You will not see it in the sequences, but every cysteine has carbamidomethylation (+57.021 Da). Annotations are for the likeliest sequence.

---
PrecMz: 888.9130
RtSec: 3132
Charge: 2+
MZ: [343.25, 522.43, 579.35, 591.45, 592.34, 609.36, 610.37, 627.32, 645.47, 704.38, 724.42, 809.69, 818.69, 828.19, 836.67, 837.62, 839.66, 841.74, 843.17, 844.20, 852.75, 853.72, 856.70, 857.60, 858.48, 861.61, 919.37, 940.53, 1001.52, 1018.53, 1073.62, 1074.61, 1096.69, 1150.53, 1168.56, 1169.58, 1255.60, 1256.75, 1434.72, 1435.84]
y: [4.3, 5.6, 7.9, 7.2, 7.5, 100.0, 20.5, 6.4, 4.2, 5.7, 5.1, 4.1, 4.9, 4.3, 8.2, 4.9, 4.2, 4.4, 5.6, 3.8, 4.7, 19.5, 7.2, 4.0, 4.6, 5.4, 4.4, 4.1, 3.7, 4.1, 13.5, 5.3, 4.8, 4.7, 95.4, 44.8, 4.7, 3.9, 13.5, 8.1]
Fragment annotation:
343.25 → b3
522.43 → y4
591.45 → y5-H2O
592.34 → y5-NH3
609.36 → y5
610.37 → y5 isotope
724.42 → y6
839.66 → y14++
940.53 → b8
1150.53 → b10-H2O
1168.56 → b10
1169.58 → b10 isotope
1255.60 → b11
1256.75 → b11 isotope
1434.72 → y12
1435.84 → y12 isotope
Candidate: [Formyl]-ASRPYSSYLDSPSYR
Chance of being right: 30%
Measured neutral mass: 1775.811 Da

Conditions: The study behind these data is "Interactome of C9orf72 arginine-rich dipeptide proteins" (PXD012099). Derived from Drosophila melanogaster. Recorded for this sample: material: brain (adult neurons); genotype: elavGS-driven polyPR (90-100 repeats) with GSTAP tag; treatment: bait: polyPR; extract: tandem affinity purification (GSTAP). The digesting enzyme was trypsin. Run on LTQ Orbitrap Velos, fragmented with CID. The fragment scans are low resolution (about ±0.5 m/z).